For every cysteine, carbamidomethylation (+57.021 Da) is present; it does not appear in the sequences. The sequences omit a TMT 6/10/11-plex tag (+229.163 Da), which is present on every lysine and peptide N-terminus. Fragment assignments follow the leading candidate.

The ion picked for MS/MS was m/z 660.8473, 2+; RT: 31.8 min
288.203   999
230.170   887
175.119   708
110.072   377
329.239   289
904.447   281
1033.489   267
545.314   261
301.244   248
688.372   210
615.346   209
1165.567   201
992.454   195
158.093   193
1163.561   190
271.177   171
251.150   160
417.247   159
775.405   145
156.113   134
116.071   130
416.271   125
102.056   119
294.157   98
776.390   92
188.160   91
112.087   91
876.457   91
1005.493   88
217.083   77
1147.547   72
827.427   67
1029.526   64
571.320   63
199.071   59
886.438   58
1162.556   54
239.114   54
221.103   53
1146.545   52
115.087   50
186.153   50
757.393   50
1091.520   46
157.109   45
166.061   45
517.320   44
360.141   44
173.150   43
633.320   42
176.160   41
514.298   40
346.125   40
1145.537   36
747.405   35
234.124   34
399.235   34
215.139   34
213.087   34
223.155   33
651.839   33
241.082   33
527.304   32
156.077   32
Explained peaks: 175.119: y1, 288.203: y2, 417.247: y3, 633.320: y5, 992.454: y8, 329.239: b1, 416.271: b2, 545.314: b3, 688.372: b4, 775.405: b5, 904.447: b6, 1033.489: b7, 157.109: y1-18, 158.093: y1-17, 271.177: y2-17, 399.235: y3-18, 527.304: b3-18, 757.393: b5-18, 886.438: b6-18, 301.244: a1, 517.320: a3, 747.405: a5, 876.457: a6, 1005.493: a7, 651.839: prec-18^2, 199.071: int SE-18, 217.083: int SE, 346.125: int SEE, 360.141: int SEE[+14.0157], 102.056: Imm-E, 112.087: Imm-R-17, 230.170: intact tag
Sequence: VSEE[+14.0157]SEELR (fairly confident)
Mods: methylation on E4; Monoisotopic mass: 1319.6772 Da; Explained intensity: 69%; Species: Mus musculus; Stretches of unproven order: none

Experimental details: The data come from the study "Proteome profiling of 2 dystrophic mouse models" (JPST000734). The sample derives from Mus musculus. Experimental condition: strain: C57BL/6 background; material: tibialis anterior muscle; health: mixed: healthy and Duchenne muscular dystrophy models; multiplexed genotypes: wild type, mdx, mdx52 (3 mice each); fraction: IEF fraction 32. Proteins were cut into peptides with trypsin. Acquisition details: instrument Q Exactive, fragmentation HCD.